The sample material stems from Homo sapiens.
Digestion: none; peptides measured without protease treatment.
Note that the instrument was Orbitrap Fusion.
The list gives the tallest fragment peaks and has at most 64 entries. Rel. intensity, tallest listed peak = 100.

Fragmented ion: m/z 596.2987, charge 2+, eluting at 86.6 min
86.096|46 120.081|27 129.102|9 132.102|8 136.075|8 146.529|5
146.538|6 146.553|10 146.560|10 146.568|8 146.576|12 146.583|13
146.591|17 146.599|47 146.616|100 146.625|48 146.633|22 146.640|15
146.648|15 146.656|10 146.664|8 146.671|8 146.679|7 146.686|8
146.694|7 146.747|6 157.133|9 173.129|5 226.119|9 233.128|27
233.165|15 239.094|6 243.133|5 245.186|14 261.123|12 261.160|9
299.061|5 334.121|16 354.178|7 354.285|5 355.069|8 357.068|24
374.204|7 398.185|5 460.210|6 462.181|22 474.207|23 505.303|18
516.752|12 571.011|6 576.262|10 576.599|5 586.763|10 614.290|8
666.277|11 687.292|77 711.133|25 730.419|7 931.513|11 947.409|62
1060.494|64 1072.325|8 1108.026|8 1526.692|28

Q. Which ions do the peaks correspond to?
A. 86.096 [L/I immonium] | 132.102 [y1] | 136.075 [Y immonium] | 245.186 [y2] | 334.121 [b2] | 354.178 [QPQ internal] | 374.204 [PYI internal] | 398.185 [b3-CH4SO] | 462.181 [b3] | 505.303 [y4] | 687.292 [b5] | 730.419 [y6] | 947.409 [b7] | 1060.494 [b8]

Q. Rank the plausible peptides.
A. WM[+15.9949]QPQPYIL
How sure: 98%
Also possible: none close

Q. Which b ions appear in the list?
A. b2, b3, b5, b7 and b8.